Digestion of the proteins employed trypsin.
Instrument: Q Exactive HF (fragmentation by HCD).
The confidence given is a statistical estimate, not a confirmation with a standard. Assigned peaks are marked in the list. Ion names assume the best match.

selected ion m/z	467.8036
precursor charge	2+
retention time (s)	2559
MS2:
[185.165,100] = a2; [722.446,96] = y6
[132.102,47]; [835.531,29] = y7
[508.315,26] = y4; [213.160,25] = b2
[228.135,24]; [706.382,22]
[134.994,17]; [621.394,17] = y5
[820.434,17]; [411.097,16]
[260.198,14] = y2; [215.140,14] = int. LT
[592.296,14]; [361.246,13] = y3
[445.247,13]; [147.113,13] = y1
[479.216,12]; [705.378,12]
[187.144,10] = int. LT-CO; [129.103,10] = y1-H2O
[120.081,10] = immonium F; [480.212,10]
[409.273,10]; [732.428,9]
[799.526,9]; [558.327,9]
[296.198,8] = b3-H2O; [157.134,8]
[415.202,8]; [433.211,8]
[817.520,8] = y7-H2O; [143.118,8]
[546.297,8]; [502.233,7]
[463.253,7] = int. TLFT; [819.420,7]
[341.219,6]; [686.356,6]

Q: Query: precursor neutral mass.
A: In daltons, 933.593, from (m/z − 1.00728) × 2.

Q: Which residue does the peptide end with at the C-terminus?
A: K, that is, lysine.

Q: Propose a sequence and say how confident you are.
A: VLTLFTLK (prob. 99%)

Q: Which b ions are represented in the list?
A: b2.

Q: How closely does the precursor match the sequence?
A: The m/z calculates to 467.8022, so the error is +2.9 ppm.